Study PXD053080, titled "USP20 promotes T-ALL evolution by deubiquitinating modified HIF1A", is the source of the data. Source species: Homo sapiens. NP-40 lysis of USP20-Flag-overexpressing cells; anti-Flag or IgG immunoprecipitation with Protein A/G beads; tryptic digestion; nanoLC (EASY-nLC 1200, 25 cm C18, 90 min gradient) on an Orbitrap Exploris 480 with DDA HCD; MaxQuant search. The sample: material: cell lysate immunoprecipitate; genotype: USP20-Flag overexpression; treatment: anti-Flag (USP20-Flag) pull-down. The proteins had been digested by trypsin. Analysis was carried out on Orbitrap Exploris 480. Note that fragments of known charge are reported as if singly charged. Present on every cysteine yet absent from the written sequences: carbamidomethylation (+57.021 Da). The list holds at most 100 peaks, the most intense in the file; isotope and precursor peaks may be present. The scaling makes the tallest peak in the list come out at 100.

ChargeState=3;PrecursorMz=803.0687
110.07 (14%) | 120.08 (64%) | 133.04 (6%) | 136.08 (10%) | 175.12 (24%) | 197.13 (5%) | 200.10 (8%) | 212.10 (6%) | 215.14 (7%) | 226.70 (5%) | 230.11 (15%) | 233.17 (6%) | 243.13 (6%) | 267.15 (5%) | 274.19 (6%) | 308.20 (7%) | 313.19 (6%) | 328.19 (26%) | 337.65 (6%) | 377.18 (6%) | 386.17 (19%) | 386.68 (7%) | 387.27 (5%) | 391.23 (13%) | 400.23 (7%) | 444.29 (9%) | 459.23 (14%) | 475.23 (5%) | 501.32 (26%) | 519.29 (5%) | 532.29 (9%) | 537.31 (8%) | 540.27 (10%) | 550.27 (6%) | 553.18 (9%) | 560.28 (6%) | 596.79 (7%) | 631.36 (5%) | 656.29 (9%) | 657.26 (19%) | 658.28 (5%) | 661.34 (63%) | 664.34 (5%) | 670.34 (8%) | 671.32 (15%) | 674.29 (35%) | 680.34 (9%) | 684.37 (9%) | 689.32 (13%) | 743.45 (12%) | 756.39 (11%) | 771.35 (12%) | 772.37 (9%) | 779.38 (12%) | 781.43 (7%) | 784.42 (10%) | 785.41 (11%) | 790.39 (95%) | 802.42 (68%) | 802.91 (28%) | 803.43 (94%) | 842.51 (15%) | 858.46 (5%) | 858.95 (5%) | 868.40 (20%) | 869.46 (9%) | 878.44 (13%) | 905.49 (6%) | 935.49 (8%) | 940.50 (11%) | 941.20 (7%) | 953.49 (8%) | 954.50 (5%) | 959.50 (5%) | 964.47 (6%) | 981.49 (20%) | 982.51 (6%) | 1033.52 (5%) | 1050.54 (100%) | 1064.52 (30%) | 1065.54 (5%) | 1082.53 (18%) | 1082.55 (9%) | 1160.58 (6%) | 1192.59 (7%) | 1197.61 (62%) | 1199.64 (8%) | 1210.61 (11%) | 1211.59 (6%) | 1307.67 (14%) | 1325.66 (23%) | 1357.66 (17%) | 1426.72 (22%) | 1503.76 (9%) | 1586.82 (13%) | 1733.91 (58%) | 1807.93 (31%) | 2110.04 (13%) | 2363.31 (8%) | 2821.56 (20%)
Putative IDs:
  QALSNCPPLTQFFLECGGLVR 0.99
Mods: only the fixed ones; Formula: C106H167N29O31S2; Bonds covered: 16 of 20; Protein: Ubiquitin carboxyl-terminal hydrolase 20 (USP20, Q9Y2K6); Position in protein: 161-181; Measured neutral mass: 2406.184 Da
Fragment matches:
175.12,y1 +R
274.19,y2 +V
387.27,y3 +L
444.29,y4 +G
501.32,y5 +G
661.34,y6 +C
790.39,y7 +E
1050.54,y9 +FL
1197.61,y10 +F
1325.66,y11 +Q
1426.72,y12 +T
1733.91,y15 +PPL
200.10,b2 +QA
313.19,b3 +L
674.29,b6 +SNC
771.35,b7 +P
868.40,b8 +P
981.49,b9 +L
1082.53,b10 +T
1210.61,b11 +Q
1357.66,b12 +F
772.37,y7-H2O
1033.52,y9-NH3
1307.67,y11-H2O
858.46,y15-H2O(2+)
858.95,y15-NH3(2+)
656.29,b6-H2O
657.26,b6-NH3
964.47,b9-NH3
1064.52,b10-H2O
1192.59,b11-H2O
953.49,a9
197.13,LT-H2O internal
212.10,TQ-H2O internal
215.14,LT internal
230.11,TQ internal
243.13,LE internal
308.20,PPL internal
537.31,PPLTQ internal
684.37,PPLTQF internal
120.08,imm F
133.04,imm C(cam)